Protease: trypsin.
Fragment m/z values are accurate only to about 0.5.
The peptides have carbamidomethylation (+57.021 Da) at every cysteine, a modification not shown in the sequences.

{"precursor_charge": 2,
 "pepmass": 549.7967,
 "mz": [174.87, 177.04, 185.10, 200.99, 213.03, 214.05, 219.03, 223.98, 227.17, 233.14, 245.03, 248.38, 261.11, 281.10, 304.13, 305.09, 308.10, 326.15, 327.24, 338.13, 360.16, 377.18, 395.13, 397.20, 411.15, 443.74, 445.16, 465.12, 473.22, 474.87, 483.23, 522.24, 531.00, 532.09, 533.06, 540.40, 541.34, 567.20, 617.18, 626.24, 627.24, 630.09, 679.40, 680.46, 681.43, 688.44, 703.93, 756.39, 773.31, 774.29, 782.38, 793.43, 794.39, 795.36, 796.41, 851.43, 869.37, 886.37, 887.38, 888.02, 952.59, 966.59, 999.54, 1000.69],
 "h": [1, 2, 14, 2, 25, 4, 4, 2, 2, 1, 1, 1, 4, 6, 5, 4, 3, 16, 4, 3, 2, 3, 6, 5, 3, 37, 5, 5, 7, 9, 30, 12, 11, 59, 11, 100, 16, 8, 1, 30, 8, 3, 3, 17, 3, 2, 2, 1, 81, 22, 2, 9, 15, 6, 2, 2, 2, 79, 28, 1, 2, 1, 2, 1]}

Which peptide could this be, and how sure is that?
VLIFSQM[+31.9898]TK (fairly confident)

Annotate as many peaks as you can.
185.10 -> a2 | 213.03 -> b2 | 261.11 -> y4-H2O++ | 308.10 -> b3-H2O | 326.15 -> b3 | 411.15 -> y3 | 443.74 -> y7++ | 445.16 -> a4 | 473.22 -> b4 | 522.24 -> y4-NH3 | 540.40 -> parent-H2O++ | 626.24 -> y5 | 627.24 -> y5 isotope | 773.31 -> y6 | 774.29 -> y6 isotope | 886.37 -> y7 | 887.38 -> y7 isotope | 999.54 -> y8 | 1000.69 -> y8 isotope